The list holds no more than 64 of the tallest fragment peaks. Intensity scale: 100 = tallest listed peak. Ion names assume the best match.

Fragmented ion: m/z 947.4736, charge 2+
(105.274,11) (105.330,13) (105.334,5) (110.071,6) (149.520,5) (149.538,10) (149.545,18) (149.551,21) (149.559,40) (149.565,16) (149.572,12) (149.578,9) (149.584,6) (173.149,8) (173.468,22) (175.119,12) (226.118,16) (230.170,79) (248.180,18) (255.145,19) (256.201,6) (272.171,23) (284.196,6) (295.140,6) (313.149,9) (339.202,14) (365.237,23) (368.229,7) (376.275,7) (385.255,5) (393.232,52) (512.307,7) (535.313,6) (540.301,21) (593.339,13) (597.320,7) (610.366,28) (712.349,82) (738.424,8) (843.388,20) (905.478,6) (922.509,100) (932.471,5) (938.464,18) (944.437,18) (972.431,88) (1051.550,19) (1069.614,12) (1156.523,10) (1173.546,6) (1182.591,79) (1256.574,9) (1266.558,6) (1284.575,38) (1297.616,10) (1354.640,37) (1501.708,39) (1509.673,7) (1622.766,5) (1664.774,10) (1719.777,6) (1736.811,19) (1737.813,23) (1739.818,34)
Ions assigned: 175.119 y1 +R, 272.171 y2 +P, 385.255 y3 +L, 610.366 y5 +PQ, 738.424 y6 +Q, 922.509 y8 +PS, 1051.550 y9 +E, 1182.591 y10 +M, 1297.616 y11 +D, 1354.640 y12 +G, 1501.708 y13 +F, 393.232 b1 +(tmt)-Y, 540.301 b2 +F, 597.320 b3 +G, 712.349 b4 +D, 843.388 b5 +M, 972.431 b6 +E, 1156.523 b8 +PS, 1284.575 b9 +Q, 1509.673 b11 +PQ, 1622.766 b12 +L, 255.145 y2-NH3, 368.229 y3-NH3, 593.339 y5-NH3, 905.478 y8-NH3, 1266.558 b9-H2O, 365.237 a1, 512.307 a2, 944.437 a6, 1256.574 a9, 938.464 parent-H2O++, 226.118 internal QP, 295.140 internal PSQ-H2O, 313.149 internal PSQ, 339.202 internal PQL, 230.170 cleaved tag
Possible sequences:
- (tmt)-YFGDMEPSQPQLPR - 99%
PTMs: a TMT 6/10/11-plex tag on the N-terminus
Formula: C82[13C]4H129N20[15N]O25S
Theoretical neutral mass: 1892.9294 Da
Precursor mass error: +1.7 ppm
Order not fixed by the main ion series: P7-S8, P10-Q11

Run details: The sample was sourced from Thermochaetoides thermophila. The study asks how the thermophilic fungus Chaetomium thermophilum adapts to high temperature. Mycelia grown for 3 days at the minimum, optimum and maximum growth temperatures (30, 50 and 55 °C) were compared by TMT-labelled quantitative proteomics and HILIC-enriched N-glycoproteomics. Sample details: strain: CGMCC 3.17990; material: mycelium; medium: CCM medium; time: 3 days growth; temperature: 30, 50 and 55 °C mixed in one TMT set; fraction: 18. The digest was prepared with trypsin. Acquired on Q Exactive Plus with HCD.